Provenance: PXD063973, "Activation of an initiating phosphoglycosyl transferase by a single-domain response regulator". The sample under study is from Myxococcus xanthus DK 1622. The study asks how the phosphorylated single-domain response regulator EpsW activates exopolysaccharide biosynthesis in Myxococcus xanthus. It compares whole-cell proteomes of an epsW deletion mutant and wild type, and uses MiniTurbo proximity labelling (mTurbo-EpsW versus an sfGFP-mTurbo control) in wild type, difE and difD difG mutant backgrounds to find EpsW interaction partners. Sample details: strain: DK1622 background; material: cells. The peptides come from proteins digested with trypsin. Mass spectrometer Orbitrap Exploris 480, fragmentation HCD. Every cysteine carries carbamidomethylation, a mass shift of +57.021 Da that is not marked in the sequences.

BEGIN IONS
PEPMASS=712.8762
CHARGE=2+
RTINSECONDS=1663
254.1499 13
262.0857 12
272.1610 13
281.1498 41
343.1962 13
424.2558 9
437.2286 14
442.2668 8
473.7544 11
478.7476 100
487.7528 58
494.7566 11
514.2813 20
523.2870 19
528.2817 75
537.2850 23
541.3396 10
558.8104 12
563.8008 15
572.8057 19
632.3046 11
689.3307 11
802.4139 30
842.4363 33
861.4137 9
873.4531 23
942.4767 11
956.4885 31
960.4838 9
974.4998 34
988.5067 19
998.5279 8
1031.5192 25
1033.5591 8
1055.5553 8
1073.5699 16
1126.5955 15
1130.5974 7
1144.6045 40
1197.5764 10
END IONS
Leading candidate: TCKELGIATVAVY (0.99)
Modified residues: only the fixed ones
Theoretical neutral mass: 1423.7381 Da
Precursor error: -0.2 ppm
Intensity explained: 72%
Cleavages seen: 8 of 12
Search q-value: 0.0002
From protein: Propionyl-CoA carboxylase, alpha subunit (pccA, Q1DDA2)
Protein's organism: Myxococcus xanthus
Neutral mass: 1423.738 Da
Termini: one end was not made by the enzyme
Order not fixed by the main ion series: T1-C2, K3-L5, V12-Y13
Fragment annotation: 281.15 y2, 262.09 b2, 632.30 b5, 689.33 b6, 802.41 b7, 873.45 b8, 437.23 b8^2, 974.50 b9, 487.75 b9^2, 1073.57 b10, 537.29 b10^2, 1144.60 b11, 572.81 b11^2, 956.49 b9-H2O, 478.75 b9-H2O^2, 1055.56 b10-H2O, 528.28 b10-H2O^2, 1126.60 b11-H2O, 563.80 b11-H2O^2, 254.15 internal ATV-H2O, 272.16 internal ATV, 343.20 internal GIAT